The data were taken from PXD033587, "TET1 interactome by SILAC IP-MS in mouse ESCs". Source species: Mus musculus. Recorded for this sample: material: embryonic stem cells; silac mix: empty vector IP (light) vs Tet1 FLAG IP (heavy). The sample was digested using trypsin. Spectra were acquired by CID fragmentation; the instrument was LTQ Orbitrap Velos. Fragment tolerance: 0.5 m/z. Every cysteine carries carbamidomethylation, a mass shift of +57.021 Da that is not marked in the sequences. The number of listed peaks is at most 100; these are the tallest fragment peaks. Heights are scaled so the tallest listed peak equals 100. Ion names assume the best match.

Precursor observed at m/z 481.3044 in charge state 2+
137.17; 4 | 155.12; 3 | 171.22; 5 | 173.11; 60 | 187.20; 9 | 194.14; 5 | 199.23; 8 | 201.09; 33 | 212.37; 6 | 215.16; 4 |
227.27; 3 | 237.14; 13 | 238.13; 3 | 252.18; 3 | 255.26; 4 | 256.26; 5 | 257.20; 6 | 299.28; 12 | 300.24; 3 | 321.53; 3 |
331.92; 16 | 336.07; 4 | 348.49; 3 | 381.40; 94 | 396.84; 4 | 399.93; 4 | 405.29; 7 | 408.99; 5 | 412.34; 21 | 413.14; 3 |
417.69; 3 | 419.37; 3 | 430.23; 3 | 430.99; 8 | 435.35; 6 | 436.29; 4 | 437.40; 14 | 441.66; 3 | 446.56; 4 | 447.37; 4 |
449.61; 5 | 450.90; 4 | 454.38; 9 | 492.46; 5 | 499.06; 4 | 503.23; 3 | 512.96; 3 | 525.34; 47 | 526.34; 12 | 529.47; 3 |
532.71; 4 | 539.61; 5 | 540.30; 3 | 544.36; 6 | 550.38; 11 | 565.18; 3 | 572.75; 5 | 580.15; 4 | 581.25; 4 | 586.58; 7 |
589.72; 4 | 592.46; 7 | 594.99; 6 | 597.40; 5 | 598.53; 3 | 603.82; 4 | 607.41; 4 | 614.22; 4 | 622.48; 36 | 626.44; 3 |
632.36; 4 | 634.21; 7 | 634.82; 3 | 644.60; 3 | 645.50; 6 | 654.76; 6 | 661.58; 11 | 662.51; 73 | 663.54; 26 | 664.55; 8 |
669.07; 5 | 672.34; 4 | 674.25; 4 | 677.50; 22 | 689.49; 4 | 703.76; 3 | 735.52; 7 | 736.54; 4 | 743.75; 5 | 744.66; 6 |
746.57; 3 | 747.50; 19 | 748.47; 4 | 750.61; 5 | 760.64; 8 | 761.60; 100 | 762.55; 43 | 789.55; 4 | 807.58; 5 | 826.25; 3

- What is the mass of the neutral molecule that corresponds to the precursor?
  (m/z − 1.00728) × 2 = 960.594 Da.

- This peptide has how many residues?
  9 residues.

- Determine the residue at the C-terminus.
  The residue is lysine (K).

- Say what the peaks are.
  155.12: y1, 299.28: y3, 412.34: y4, 525.34: y5, 662.51: y6, 331.92: y6++, 761.60: y7, 381.40: y7++, 201.09: b2, 437.40: b4, 550.38: b5, 663.54: b6, 750.61: b7, 807.58: b8, 137.17: y1-H2O, 419.37: b4-H2O, 789.55: b8-H2O, 173.11: a2, 413.14: y4 M+1, 526.34: y5 M+1, 664.55: b6 M+1, 762.55: y7 M+1

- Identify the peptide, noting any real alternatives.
  TVVHLLSGK[Label:13C(6)15N(2)]
Chance of being right: 99%